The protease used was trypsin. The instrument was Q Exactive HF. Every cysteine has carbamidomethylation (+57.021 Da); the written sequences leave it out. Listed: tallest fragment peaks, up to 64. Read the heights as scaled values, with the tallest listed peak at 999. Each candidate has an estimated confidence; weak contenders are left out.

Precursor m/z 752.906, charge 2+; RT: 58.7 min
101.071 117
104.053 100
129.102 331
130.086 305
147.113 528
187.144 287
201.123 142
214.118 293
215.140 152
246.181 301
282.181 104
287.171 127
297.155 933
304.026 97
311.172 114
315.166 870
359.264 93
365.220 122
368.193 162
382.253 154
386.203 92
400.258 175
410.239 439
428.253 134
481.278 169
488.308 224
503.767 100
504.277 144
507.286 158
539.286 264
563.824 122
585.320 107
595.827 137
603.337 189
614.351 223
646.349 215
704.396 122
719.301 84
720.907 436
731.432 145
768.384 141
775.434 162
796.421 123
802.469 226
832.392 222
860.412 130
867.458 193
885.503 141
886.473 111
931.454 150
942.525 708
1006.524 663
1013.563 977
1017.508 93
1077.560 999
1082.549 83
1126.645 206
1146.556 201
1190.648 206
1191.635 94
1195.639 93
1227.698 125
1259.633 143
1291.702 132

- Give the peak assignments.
  147.113 -> y1 +K, 246.181 -> y2 +V, 359.264 -> y3 +L, 488.308 -> y4 +E, 603.337 -> y5 +D, 731.432 -> y6 +K, 802.469 -> y7 +A, 1006.524 -> y9 +GM[Oxidation], 503.767 -> y9++, 1077.560 -> y10 +A, 539.286 -> y10++, 1190.648 -> y11 +I, 595.827 -> y11++, 1291.702 -> y12 +T, 646.349 -> y12++, 214.118 -> b3 +GGV, 315.166 -> b4 +T, 428.253 -> b5 +I, 1017.508 -> b11, 1146.556 -> b12 +E, 1259.633 -> b13 +L, 129.102 -> y1-H2O, 130.086 -> y1-NH3, 585.320 -> y5-H2O, 885.503 -> y8-CH4SO, 942.525 -> y9-CH4SO, 1013.563 -> y10-CH4SO, 507.286 -> y10-CH4SO++, 1126.645 -> y11-CH4SO, 563.824 -> y11-CH4SO++, 1227.698 -> y12-CH4SO, 614.351 -> y12-CH4SO++, 297.155 -> b4-H2O, 410.239 -> b5-H2O, 481.278 -> b6-H2O, 1082.549 -> b12-CH4SO, 1195.639 -> b13-CH4SO, 287.171 -> a4, 400.258 -> a5, 720.907 -> p-CH4SO++, 187.144 -> internal TI-CO, 201.123 -> internal VT, 215.140 -> internal TI, 104.053 -> imm M

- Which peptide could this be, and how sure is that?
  {"GGVTIAGM[Oxidation]AKDELVK": 0.99}